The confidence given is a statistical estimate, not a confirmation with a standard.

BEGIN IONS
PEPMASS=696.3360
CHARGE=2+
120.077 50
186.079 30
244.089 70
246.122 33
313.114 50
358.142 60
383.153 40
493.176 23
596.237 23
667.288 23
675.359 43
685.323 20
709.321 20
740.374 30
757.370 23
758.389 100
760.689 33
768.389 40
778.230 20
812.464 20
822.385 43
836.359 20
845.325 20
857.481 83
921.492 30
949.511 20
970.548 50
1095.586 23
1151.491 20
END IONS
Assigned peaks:
- 822.385: y7
- 244.089: b3 +DGA
- 358.142: b4 +N
Interpretation: DGANLVM(+15.99)VSNAER
Confidence: 0.90
PTMs: oxidation on M7 | Monoisotopic mass: 1390.6511 Da | Error: +4.6 ppm | Matched intensity: 16% | Cleavages seen: 3 of 12 | Order not shown by the fragments: D1-A3, L5-V6, M7-R13

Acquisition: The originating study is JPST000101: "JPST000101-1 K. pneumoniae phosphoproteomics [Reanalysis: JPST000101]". Sample: Klebsiella pneumoniae. The protease used was trypsin. Run on TripleTOF 5600.